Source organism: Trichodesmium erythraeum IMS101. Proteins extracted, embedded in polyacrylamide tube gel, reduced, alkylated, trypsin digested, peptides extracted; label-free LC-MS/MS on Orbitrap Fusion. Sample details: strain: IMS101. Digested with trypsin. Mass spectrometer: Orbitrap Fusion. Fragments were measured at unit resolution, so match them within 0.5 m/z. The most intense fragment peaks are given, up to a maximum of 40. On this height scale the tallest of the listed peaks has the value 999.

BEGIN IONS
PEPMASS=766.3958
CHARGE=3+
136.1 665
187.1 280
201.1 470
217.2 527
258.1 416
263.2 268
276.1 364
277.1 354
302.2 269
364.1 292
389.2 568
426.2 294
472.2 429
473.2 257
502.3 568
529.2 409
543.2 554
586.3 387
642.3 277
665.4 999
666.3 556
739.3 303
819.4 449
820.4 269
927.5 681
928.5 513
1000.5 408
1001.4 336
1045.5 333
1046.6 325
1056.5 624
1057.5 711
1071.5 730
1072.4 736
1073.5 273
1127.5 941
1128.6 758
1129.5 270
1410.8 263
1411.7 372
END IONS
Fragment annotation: y2 +EK = 276.1, y3 +L = 389.2, y4 +L = 502.3, y5 +Y = 665.4, y7 +YV = 927.5, y8 +E = 1056.5, y9 +A = 1127.5, b3 +MLG = 302.2, b5 +IN = 529.2, b10 = 1000.5, b11 +A = 1071.5, b12^2 +V = 586.3, a2 = 217.2, Y immonium = 136.1, y5+i = 666.3, y7+i = 928.5, y9+i = 1128.6
ID: MLGINPSTGEAVAEYVYLLEK
Reliability: 0.99
Lower-ranked matches: -
Modified residues: none; Calculated monoisotopic mass: 2296.1661 Da; Precursor mass error: -0.2 ppm; Cleavages seen: 11 of 20; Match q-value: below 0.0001; Source protein: Hemolysin-type calcium-binding region (Tery_3467, Q10YW6); Observed mass: 2296.166 Da; Residues whose order the peaks leave open: M1-G3, I4-N5, P6-E10, Y15-V16, E20-K21